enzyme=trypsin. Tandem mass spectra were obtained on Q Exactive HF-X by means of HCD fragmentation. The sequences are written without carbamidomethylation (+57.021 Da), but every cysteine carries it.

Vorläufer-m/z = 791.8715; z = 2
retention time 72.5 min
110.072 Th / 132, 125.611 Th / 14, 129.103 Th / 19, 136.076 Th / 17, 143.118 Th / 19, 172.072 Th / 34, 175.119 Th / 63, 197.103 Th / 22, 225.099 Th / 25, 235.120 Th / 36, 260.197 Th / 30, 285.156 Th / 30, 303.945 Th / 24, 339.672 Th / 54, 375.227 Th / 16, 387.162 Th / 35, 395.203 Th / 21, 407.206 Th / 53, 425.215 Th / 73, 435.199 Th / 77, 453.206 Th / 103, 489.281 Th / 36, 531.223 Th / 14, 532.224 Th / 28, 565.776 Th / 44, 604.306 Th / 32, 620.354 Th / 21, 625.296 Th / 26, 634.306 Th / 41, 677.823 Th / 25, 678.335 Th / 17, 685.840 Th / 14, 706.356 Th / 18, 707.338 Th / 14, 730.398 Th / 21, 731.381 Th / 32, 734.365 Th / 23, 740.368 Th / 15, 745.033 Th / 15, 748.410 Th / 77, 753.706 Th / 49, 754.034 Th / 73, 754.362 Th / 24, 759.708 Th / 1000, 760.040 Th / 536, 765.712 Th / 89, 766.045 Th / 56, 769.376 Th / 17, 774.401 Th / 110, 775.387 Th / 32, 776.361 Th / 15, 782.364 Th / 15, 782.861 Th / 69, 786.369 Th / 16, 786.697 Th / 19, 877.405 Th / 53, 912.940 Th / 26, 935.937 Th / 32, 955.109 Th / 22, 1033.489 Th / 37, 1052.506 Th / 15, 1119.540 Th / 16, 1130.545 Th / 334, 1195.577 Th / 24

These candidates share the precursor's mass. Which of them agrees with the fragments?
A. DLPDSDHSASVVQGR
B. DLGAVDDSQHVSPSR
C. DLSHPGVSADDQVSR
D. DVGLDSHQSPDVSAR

DLSHPGVSADDQVSR, labeled C. Matched b and y ions stand at 3 for A, 3 for B, 12 for C and 3 for D.

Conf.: 90%
Ions assigned:
* 110.072 = imm. H
* 175.119 = y1
* 425.215 = a4
* 435.199 = b4-H2O
* 453.206 = b4
* 489.281 = y4
* 565.776 = y11++
* 604.306 = y5
* 625.296 = y12-H2O++
* 634.306 = y12++
* 677.823 = y13++
* 706.356 = b7
* 734.365 = y14++
* 877.405 = y8
* 1033.489 = y10
* 1130.545 = y11